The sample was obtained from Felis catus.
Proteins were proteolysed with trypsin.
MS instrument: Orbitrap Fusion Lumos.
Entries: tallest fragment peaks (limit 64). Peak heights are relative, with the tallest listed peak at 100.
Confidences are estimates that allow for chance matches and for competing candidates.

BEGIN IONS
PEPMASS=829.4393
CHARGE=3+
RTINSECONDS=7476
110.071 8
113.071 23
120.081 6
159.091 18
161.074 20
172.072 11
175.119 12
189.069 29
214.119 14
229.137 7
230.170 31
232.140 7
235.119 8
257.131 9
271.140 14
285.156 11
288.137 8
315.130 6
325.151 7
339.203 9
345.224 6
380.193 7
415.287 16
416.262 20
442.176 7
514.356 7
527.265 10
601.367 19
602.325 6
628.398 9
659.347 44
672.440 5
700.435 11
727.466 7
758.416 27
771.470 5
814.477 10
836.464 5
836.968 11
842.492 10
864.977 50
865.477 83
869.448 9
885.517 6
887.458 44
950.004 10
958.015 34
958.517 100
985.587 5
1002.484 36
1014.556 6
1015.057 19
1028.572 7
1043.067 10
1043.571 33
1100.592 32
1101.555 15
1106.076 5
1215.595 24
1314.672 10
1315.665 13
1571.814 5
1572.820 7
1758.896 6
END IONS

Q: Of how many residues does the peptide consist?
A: Its length is 22 residues.

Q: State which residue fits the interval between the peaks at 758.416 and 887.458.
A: The difference is 129.042, which corresponds to glutamate (E), residue mass 129.043.

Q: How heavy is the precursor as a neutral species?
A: Computed: 2485.296 Da. Method: (m/z − 1.00728) × 3.

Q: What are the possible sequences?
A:
1. GMVNGLWGK[+229.1629]VNVDEVGGEALGR (confidence 99%)

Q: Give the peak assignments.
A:
865.48	y15 2+ iso1
864.98	y15 2+
659.35	y7
887.46	y9
1002.48	y10
958.02	y16 2+
230.17	whole tag
189.07	b2
758.42	y8
1215.60	y12
161.07	a2
416.26	y4
601.37	internal WGK[+229.1629]
159.09	imm W
415.29	internal GK[+229.1629]
1101.56	y11
214.12	internal VN
271.14	internal VNG
1315.67	y13 iso1
175.12	y1
285.16	internal NGL
700.44	internal WGK[+229.1629]V
172.07	internal NG
1043.07	y18 2+
1314.67	y13
628.40	internal GK[+229.1629]VN
869.45	y9-H2O
288.14	b3
442.18	b5-NH3
514.36	internal GK[+229.1629]V
232.14	y2
1014.56	y17 2+
602.33	y6
345.22	y3
315.13	internal GGEA
836.46	y14 2+

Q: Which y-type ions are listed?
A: y1, y2, y3, y4, y6, y7, y8, y9, y10, y11, y12, y13, y14, y15, y16, y17 and y18.

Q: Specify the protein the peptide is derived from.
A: Globin A1 (GLNA1, M3WVZ4), residues 10 to 31.

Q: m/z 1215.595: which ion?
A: m/z 1215.595 is labelled y12, which refers to the last 12 residues (NVDEVGGEALGR), charge 1+.